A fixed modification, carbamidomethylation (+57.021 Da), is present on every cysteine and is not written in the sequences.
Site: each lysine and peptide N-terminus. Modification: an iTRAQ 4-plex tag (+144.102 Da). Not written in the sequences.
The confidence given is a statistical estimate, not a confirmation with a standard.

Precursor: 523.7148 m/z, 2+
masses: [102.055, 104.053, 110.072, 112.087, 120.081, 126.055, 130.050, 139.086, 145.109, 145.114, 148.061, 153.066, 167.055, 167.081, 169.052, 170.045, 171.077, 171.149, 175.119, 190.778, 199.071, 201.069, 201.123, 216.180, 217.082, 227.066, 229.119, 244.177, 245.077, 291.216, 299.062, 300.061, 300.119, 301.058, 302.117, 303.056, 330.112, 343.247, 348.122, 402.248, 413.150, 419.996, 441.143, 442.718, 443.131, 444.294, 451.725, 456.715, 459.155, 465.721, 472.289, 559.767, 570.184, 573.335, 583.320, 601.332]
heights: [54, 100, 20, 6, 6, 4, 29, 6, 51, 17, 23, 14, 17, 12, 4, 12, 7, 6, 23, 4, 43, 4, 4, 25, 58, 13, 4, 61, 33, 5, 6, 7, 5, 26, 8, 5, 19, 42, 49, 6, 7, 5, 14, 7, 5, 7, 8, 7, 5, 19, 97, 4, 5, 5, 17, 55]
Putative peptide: VVEEMS(+79.97)E (0.99)
Formula: C37[13C]3H68N8[15N]O19PS | Share of listed intensity explained: 62% | Bond coverage: 5 of 6 | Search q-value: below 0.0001 | Organism: Mus musculus | Measured neutral mass: 1045.415 Da
Ion assignments:
* 102.055 = immonium E
* 104.053 = immonium M
* 130.050 = y1-H2O
* 145.109 = intact tag
* 148.061 = y1
* 201.123 = VE-CO internal
* 216.180 = a1
* 217.082 = y2-H3PO4
* 229.119 = VE internal
* 244.177 = b1
* 343.247 = b2
* 348.122 = y3-H3PO4
* 444.294 = a3
* 472.289 = b3
* 573.335 = a4
* 583.320 = b4-H2O
* 601.332 = b4

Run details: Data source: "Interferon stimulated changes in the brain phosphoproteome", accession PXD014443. The sample material stems from Mus musculus. Experimental condition: material: primary astrocytes; extract: singly phosphorylated peptides; fraction: 2. Peptides were generated by digestion with trypsin. Mass spectrometer used: Q Exactive.